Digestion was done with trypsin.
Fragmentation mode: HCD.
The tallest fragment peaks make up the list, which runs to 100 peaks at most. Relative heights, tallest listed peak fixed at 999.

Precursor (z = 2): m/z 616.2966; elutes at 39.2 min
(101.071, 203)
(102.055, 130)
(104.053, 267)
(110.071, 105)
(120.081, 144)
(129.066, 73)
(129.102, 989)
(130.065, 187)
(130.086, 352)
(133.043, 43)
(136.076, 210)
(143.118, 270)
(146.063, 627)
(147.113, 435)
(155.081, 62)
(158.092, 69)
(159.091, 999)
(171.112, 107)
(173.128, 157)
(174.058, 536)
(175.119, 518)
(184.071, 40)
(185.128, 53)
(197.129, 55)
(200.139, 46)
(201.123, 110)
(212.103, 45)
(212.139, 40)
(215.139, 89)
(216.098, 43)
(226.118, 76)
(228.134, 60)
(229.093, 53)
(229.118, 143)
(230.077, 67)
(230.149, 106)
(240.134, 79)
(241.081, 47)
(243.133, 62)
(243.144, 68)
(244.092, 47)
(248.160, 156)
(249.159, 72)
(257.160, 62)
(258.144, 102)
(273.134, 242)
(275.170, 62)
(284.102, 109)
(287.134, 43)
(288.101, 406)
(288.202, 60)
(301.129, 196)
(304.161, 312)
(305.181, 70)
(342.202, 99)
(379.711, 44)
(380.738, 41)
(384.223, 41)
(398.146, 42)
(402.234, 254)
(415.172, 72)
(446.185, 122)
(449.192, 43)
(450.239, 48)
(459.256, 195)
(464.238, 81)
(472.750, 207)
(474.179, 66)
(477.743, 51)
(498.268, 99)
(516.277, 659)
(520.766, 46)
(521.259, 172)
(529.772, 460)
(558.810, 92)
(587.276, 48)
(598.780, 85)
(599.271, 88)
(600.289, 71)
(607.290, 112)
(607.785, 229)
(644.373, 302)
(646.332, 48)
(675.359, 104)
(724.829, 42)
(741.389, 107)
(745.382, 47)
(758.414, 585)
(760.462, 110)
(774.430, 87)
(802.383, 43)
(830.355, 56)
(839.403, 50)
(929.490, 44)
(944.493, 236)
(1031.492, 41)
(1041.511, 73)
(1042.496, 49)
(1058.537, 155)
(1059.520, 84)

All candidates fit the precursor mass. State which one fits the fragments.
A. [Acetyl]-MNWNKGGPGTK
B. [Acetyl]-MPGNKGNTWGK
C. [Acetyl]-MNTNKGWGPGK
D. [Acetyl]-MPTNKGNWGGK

A
Matching the b and y ions to the spectrum gives 17 for A, 4 for B, 7 for C and 4 for D.

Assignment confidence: very high
Matched peaks:
  104.053 imm M
  129.102 y1-H2O
  130.086 y1-NH3
  146.063 a1
  147.113 y1
  155.081 internal-GP
  159.091 imm W
  174.058 b1
  212.103 internal-GGP
  230.149 y2-H2O
  243.144 internal-NK
  248.160 y2
  273.134 internal-NW-CO
  288.101 b2
  301.129 internal-NW
  305.181 y3
  379.711 y8++
  384.223 y4-H2O
  402.234 y4
  415.172 internal-NWN
  446.185 a3
  459.256 y5
  464.238 y9-NH3++
  472.750 y9++
  474.179 b3
  498.268 y6-H2O
  516.277 y6
  520.766 y10-H2O++
  521.259 y10-NH3++
  529.772 y10++
  607.290 precursor-H2O++
  607.785 precursor-NH3++
  644.373 y7
  741.389 y8-NH3
  758.414 y8
  830.355 b7
  944.493 y9
  1041.511 y10-NH3
  1058.537 y10